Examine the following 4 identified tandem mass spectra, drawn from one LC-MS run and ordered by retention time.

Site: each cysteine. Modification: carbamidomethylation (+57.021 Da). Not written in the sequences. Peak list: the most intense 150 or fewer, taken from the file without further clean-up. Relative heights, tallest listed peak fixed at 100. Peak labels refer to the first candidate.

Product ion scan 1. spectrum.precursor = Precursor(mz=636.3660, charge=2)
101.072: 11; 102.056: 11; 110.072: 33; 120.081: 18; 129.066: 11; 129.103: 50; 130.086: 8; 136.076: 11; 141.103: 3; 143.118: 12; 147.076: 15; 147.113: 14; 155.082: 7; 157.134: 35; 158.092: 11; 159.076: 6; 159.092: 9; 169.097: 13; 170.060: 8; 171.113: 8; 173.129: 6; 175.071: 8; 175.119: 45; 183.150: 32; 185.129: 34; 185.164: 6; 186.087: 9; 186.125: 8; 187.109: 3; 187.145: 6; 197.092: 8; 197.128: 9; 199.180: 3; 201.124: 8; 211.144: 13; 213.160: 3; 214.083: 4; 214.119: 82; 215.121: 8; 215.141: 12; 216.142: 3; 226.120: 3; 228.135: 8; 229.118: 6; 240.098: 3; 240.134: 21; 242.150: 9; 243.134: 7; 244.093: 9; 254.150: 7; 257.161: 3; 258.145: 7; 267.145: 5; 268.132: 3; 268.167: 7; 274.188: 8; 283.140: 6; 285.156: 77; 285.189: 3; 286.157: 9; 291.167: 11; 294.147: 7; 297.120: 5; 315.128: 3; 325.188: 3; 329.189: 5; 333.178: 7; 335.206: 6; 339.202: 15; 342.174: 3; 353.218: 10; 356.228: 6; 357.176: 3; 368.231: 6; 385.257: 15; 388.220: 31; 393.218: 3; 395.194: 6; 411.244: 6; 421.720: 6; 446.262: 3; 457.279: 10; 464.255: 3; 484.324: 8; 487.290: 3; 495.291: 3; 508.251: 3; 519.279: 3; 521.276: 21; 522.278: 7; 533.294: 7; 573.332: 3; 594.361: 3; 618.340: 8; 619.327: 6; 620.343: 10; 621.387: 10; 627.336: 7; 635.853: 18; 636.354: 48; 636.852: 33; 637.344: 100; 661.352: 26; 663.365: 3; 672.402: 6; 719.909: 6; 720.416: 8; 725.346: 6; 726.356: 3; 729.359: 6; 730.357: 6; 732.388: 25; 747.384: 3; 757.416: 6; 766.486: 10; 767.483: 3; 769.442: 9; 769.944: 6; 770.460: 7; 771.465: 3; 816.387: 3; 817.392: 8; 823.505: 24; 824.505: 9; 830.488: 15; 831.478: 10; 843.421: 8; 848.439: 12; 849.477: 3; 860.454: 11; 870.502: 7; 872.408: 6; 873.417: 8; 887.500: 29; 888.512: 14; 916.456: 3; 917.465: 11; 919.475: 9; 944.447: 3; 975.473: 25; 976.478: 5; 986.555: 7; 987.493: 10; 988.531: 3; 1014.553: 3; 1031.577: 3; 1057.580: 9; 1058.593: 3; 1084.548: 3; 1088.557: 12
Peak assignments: [(147.113, "y1+"), (294.147, "y2+"), (393.218, "y3+"), (464.255, "y4+"), (521.276, "y5+"), (620.343, "y6+"), (830.488, "y8+"), (887.500, "y9+"), (986.555, "y10+"), (214.119, "b2+"), (285.156, "b3+"), (129.103, "y1-H2O+"), (130.086, "y1-NH3+"), (457.279, "y5-CH4SO+"), (766.486, "y8-CH4SO+"), (823.505, "y9-CH4SO+"), (197.092, "b2-NH3+"), (267.145, "b3-H2O+"), (268.132, "b3-NH3+"), (186.125, "a2+"), (257.161, "a3+"), (228.135, "internal AVG"), (254.150, "internal VGP"), (268.167, "internal GPL"), (325.188, "internal AVGP"), (215.121, "b2+ isotope"), (286.157, "b3+ isotope"), (522.278, "y5+ isotope"), (767.483, "y8-CH4SO+ isotope"), (824.505, "y9-CH4SO+ isotope")]
Sequence: VNAVGPLVGAVM(ox)K isolated at M+1 (secure)
Theoretical neutral mass: 1269.7115 Da; Bonds covered: 10 of 12; Measured neutral mass: 1270.717 Da (M+1 peak)

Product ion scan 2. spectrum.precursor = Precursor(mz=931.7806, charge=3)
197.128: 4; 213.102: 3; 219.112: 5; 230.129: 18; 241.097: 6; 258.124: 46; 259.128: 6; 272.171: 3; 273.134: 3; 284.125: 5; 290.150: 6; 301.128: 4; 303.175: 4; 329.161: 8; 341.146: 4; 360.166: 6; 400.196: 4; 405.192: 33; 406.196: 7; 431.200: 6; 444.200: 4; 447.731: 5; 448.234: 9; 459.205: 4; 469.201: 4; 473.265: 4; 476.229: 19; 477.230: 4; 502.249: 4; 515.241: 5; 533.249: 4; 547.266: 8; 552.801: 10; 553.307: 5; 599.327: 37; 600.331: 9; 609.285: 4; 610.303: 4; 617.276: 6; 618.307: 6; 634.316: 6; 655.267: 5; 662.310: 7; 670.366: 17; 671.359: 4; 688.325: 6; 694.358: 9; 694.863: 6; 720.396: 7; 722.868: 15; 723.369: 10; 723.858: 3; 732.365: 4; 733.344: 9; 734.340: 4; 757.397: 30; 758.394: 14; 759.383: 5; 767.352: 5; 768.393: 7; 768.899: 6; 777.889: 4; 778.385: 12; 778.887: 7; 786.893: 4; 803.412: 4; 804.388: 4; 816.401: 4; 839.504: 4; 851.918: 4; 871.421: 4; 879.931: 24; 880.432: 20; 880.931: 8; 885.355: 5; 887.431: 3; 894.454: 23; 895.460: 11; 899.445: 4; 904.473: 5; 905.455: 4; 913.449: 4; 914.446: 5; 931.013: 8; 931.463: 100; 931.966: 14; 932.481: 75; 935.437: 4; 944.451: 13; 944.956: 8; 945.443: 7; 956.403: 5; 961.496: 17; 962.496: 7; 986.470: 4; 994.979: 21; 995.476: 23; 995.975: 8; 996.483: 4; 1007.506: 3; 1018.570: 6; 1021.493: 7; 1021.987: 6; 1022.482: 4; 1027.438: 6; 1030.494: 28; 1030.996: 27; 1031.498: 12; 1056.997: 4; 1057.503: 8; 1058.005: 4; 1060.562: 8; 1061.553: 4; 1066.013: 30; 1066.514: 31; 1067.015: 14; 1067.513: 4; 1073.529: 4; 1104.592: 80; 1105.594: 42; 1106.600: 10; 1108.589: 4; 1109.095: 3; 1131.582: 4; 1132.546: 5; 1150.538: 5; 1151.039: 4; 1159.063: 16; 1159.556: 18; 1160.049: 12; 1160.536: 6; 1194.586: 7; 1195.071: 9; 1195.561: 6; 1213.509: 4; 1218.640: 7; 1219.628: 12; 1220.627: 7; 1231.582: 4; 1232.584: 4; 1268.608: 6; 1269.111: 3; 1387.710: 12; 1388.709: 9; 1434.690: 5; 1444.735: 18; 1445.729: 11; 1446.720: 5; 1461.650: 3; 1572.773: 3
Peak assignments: [(303.175, "y3+"), (599.327, "y7+"), (670.366, "y8+"), (757.397, "y9+"), (894.454, "y10+"), (447.731, "y10++"), (1104.592, "y12+"), (552.801, "y12++"), (1219.628, "y13+"), (1387.710, "y15+"), (694.358, "y15++"), (1444.735, "y16+"), (722.868, "y16++"), (786.893, "y17++"), (879.931, "y19++"), (944.451, "y20++"), (994.979, "y21++"), (1030.494, "y22++"), (1066.013, "y23++"), (1159.063, "y24++"), (258.124, "b2+"), (405.192, "b3+"), (476.229, "b4+"), (662.310, "b5+"), (733.344, "b6+"), (804.388, "b7+"), (777.889, "y17-H2O++"), (778.385, "y17-NH3++"), (871.421, "y19-NH3++"), (986.470, "y21-NH3++"), (1021.493, "y22-H2O++"), (1057.503, "y23-NH3++"), (1150.538, "y24-NH3++"), (230.129, "a2+"), (448.234, "a4+"), (634.316, "a5+"), (219.112, "internal AF"), (284.125, "internal PAD"), (290.150, "internal AFA"), (329.161, "internal AWA"), (341.146, "internal GPAD"), (400.196, "internal AWAA"), (259.128, "b2+ isotope"), (406.196, "b3+ isotope"), (477.230, "b4+ isotope"), (553.307, "y12++ isotope"), (600.331, "y7+ isotope"), (694.863, "y15++ isotope"), (723.369, "y16++ isotope"), (758.394, "y9+ isotope"), (778.887, "y17-NH3++ isotope"), (880.432, "y19++ isotope"), (880.931, "y19++ 2nd isotope"), (895.460, "y10+ isotope"), (944.956, "y20++ isotope"), (995.476, "y21++ isotope"), (995.975, "y21++ 2nd isotope"), (996.483, "y21++ 3rd isotope"), (1021.987, "y22-H2O++ isotope"), (1022.482, "y22-H2O++ 2nd isotope"), (1030.996, "y22++ isotope"), (1031.498, "y22++ 2nd isotope"), (1058.005, "y23-NH3++ isotope"), (1066.514, "y23++ isotope"), (1067.015, "y23++ 2nd isotope"), (1067.513, "y23++ 3rd isotope"), (1105.594, "y12+ isotope"), (1106.600, "y12+ 2nd isotope"), (1151.039, "y24-NH3++ isotope"), (1159.556, "y24++ isotope"), (1160.049, "y24++ 2nd isotope"), (1220.627, "y13+ isotope"), (1388.709, "y15+ isotope"), (1445.729, "y16+ isotope")]
Sequence: WAFAWAATEGEQGPADPLHSAPAGAGAR isolated at M+1 (secure)
Theoretical neutral mass: 2791.3103 Da; Bonds covered: 18 of 27; Measured neutral mass: 2792.320 Da (M+1 peak)

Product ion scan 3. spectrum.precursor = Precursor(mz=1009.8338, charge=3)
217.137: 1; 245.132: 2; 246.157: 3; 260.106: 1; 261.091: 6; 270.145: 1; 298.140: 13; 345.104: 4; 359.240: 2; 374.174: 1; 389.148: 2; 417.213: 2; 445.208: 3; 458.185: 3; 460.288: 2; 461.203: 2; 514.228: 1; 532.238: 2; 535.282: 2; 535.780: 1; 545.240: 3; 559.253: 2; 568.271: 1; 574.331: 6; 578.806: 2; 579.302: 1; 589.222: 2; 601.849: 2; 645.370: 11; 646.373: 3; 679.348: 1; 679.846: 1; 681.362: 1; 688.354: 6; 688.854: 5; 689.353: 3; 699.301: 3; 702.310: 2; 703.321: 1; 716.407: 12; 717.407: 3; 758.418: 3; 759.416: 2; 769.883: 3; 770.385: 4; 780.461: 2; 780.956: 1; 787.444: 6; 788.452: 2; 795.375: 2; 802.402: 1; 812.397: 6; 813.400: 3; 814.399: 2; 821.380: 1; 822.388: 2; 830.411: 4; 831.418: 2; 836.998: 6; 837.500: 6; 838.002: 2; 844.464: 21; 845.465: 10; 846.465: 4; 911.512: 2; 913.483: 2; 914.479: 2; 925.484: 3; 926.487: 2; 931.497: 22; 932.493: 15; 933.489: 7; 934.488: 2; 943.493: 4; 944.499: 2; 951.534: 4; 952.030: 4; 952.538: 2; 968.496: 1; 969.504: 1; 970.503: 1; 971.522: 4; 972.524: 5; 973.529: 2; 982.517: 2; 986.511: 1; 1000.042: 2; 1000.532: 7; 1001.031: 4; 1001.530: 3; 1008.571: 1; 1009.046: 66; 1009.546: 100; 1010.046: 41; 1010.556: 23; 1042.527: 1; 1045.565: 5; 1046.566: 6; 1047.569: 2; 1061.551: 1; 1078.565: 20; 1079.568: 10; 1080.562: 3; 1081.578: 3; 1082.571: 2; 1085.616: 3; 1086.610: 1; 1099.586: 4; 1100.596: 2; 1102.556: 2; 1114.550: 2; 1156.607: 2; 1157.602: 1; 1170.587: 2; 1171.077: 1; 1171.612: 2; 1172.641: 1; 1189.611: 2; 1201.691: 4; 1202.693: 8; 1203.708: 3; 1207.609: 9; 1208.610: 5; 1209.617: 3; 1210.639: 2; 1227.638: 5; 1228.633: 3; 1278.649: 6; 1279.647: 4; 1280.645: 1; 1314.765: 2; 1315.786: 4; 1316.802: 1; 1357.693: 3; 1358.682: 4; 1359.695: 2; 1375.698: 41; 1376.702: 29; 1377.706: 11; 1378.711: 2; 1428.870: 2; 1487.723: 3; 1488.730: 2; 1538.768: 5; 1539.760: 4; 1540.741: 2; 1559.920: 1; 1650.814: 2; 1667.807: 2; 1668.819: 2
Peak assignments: [(246.157, "y2+"), (359.240, "y3+"), (460.288, "y4+"), (574.331, "y5+"), (645.370, "y6+"), (716.407, "y7+"), (787.444, "y8+"), (844.464, "y9+"), (931.497, "y10+"), (1078.565, "y11+"), (1207.609, "y12+"), (1278.649, "y13+"), (1375.698, "y14+"), (688.354, "y14++"), (1538.768, "y15+"), (769.883, "y15++"), (1667.807, "y16+"), (245.132, "b2+"), (374.174, "b3+"), (559.253, "b5+"), (830.411, "b8+"), (943.493, "b9+"), (1099.586, "b11+"), (1156.607, "b12+"), (1227.638, "b13+"), (1358.682, "b14+"), (1487.723, "b15+"), (913.483, "y10-H2O+"), (914.479, "y10-NH3+"), (1061.551, "y11-NH3+"), (1189.611, "y12-H2O+"), (1357.693, "y14-H2O+"), (679.348, "y14-H2O++"), (812.397, "b8-H2O+"), (925.484, "b9-H2O+"), (1081.578, "b11-H2O+"), (217.137, "a2+"), (260.106, "internal GAM"), (261.091, "internal ME"), (298.140, "internal PAE"), (389.148, "internal GAME"), (445.208, "internal PAEF"), (461.203, "internal EYPA"), (532.238, "internal PAEFS"), (646.373, "y6+ isotope"), (679.846, "y14-H2O++ isotope"), (688.854, "y14++ isotope"), (689.353, "y14++ 2nd isotope"), (717.407, "y7+ isotope"), (770.385, "y15++ isotope"), (788.452, "y8+ isotope"), (813.400, "b8-H2O+ isotope"), (814.399, "b8-H2O+ 2nd isotope"), (831.418, "b8+ isotope"), (845.465, "y9+ isotope"), (846.465, "y9+ 2nd isotope"), (926.487, "b9-H2O+ isotope"), (932.493, "y10+ isotope"), (933.489, "y10+ 2nd isotope"), (934.488, "y10+ 3rd isotope"), (944.499, "b9+ isotope"), (1079.568, "y11+ isotope"), (1080.562, "y11+ 2nd isotope"), (1100.596, "b11+ isotope"), (1157.602, "b12+ isotope"), (1208.610, "y12+ isotope"), (1209.617, "y12+ 2nd isotope"), (1228.633, "b13+ isotope"), (1279.647, "y13+ isotope"), (1280.645, "y13+ 2nd isotope"), (1359.695, "b14+ isotope"), (1376.702, "y14+ isotope"), (1377.706, "y14+ 2nd isotope"), (1378.711, "y14+ 3rd isotope"), (1488.730, "b15+ isotope"), (1539.760, "y15+ isotope"), (1668.819, "y16+ isotope")]
Sequence: LMEGQGTIIGVGAMEYPAEFSGAAANTLAR isolated at M+2 (secure)
Theoretical neutral mass: 3024.4685 Da; Bonds covered: 23 of 29; Measured neutral mass: 3026.480 Da (M+2 peak)

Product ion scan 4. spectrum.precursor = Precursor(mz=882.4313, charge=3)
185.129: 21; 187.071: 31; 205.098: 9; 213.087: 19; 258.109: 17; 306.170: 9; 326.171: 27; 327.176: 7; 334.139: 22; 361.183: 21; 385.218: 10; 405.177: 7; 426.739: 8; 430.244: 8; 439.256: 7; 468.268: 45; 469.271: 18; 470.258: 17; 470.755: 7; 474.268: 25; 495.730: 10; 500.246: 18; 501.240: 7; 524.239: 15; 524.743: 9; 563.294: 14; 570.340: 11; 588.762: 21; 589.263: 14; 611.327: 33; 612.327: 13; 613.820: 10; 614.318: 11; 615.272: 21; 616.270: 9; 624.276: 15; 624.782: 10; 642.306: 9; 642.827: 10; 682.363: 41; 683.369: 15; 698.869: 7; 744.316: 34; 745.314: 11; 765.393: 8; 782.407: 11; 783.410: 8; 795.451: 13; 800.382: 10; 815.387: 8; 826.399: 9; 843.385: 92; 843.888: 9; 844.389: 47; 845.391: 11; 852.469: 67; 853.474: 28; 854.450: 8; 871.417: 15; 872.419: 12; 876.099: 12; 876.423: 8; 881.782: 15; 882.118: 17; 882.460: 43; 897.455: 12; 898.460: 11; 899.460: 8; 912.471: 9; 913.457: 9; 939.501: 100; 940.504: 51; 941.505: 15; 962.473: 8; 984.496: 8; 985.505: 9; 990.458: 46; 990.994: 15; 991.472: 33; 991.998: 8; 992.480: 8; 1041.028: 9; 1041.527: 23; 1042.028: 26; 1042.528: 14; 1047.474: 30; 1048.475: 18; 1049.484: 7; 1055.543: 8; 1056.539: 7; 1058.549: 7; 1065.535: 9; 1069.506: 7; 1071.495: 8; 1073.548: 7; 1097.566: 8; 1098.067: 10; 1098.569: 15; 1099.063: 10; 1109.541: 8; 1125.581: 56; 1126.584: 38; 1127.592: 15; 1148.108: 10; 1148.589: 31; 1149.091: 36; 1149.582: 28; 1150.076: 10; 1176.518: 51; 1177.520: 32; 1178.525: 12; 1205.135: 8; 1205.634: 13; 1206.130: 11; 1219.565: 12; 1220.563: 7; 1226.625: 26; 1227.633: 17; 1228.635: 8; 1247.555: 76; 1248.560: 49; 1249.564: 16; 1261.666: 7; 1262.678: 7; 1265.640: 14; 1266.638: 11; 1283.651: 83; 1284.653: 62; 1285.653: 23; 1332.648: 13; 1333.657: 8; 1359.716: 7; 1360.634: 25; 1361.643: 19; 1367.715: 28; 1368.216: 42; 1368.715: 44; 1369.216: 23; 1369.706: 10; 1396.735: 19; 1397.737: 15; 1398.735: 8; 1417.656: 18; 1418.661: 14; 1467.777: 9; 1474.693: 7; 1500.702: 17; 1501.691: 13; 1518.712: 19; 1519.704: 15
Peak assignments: [(361.183, "y3+"), (474.268, "y4+"), (611.327, "y5+"), (306.170, "y5++"), (682.363, "y6+"), (795.451, "y7+"), (852.469, "y8+"), (426.739, "y8++"), (939.501, "y9+"), (470.258, "y9++"), (1125.581, "y10+"), (563.294, "y10++"), (1226.625, "y11+"), (613.820, "y11++"), (1283.651, "y12+"), (1396.735, "y13+"), (698.869, "y13++"), (1467.777, "y14+"), (385.218, "b3+"), (500.246, "b4+"), (615.272, "b5+"), (744.316, "b6+"), (843.385, "b7+"), (990.458, "b8+"), (495.730, "b8++"), (1047.474, "b9+"), (524.239, "b9++"), (1176.518, "b10+"), (588.762, "b10++"), (1247.555, "b11+"), (624.276, "b11++"), (1360.634, "b12+"), (1417.656, "b13+"), (1518.712, "b14+"), (1265.640, "y12-H2O+"), (1500.702, "b14-H2O+"), (815.387, "a7+"), (1219.565, "a11+"), (1332.648, "a12+"), (185.129, "internal AL"), (187.071, "internal GE"), (205.098, "internal FG"), (258.109, "internal GEA"), (334.139, "internal FGE"), (405.177, "internal FGEA"), (524.743, "b9++ isotope"), (589.263, "b10++ isotope"), (612.327, "y5+ isotope"), (614.318, "y11++ isotope"), (616.270, "b5+ isotope"), (624.782, "b11++ isotope"), (683.369, "y6+ isotope"), (745.314, "b6+ isotope"), (844.389, "b7+ isotope"), (845.391, "b7+ 2nd isotope"), (853.474, "y8+ isotope"), (940.504, "y9+ isotope"), (941.505, "y9+ 2nd isotope"), (1048.475, "b9+ isotope"), (1049.484, "b9+ 2nd isotope"), (1126.584, "y10+ isotope"), (1127.592, "y10+ 2nd isotope"), (1177.520, "b10+ isotope"), (1178.525, "b10+ 2nd isotope"), (1220.563, "a11+ isotope"), (1227.633, "y11+ isotope"), (1228.635, "y11+ 2nd isotope"), (1248.560, "b11+ isotope"), (1249.564, "b11+ 2nd isotope"), (1266.638, "y12-H2O+ isotope"), (1284.653, "y12+ isotope"), (1285.653, "y12+ 2nd isotope"), (1333.657, "a12+ isotope"), (1361.643, "b12+ isotope"), (1397.737, "y13+ isotope"), (1398.735, "y13+ 2nd isotope"), (1418.661, "b13+ isotope"), (1519.704, "b14+ isotope")]
Sequence: RLDDDEVFGEALGTWSGLAHLADR isolated at M+2 (secure)
Theoretical neutral mass: 2642.2725 Da; Bonds covered: 19 of 23; Measured neutral mass: 2644.272 Da (M+2 peak)

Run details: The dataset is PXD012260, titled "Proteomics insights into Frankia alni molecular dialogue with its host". Biological source: Frankia alni ACN14a. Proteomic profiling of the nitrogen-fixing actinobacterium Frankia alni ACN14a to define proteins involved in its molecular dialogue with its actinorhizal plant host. Conditions of this sample: strain: ACN14a. The digest was prepared with trypsin. Instrument | Q Exactive.